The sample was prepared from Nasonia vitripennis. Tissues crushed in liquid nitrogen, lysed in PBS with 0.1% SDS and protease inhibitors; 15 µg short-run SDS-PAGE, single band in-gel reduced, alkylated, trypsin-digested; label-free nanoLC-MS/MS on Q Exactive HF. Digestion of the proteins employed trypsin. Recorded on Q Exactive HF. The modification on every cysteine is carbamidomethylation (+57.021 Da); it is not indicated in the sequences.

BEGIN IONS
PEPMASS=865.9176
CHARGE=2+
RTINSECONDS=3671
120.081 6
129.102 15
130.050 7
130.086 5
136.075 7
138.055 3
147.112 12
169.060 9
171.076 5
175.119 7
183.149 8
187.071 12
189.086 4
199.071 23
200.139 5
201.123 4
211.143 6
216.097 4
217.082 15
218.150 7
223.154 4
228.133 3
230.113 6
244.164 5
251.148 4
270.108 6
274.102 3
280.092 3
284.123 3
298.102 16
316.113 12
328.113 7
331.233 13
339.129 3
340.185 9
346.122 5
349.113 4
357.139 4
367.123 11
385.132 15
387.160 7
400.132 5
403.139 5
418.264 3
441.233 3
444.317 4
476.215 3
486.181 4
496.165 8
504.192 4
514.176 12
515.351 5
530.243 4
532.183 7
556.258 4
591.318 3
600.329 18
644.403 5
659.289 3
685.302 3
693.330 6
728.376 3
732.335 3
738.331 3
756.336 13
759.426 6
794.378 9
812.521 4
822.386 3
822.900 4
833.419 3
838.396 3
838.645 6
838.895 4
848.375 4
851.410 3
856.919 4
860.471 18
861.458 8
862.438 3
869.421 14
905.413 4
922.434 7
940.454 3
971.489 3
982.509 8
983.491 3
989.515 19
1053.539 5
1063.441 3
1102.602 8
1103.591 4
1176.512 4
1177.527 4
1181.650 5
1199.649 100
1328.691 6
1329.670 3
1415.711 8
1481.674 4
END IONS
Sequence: EGESEPLETDEAILAK
Estimated confidence: 0.99
PTMs: none
Precursor mass error: -3.0 ppm
Measured neutral mass: 1729.821 Da
Ions assigned:
  129.102 y1-H2O
  130.086 y1-NH3
  147.112 y1
  169.060 b2-H2O
  183.149 int PL-CO
  187.071 b2
  189.086 int ES-CO
  199.071 int ES-H2O
  200.139 y2-H2O
  201.123 y2-NH3
  211.143 int PL
  217.082 int ES
  218.150 y2
  274.102 int GES
  298.102 b3-H2O
  316.113 b3
  328.113 int ESE-H2O
  331.233 y3
  340.185 int EPL
  346.122 int ESE
  385.132 b4-H2O
  441.233 int PLET
  444.317 y4
  504.192 a5
  514.176 b5-H2O
  515.351 y5
  532.183 b5
  556.258 int PLETD
  591.318 y11-H2O++
  600.329 y11++
  644.403 y6
  685.302 int PLETDE
  759.426 y7
  856.919 p-H2O++
  860.471 y8
  989.515 y9
  1102.602 y10
  1199.649 y11
  1328.691 y12
  1415.711 y13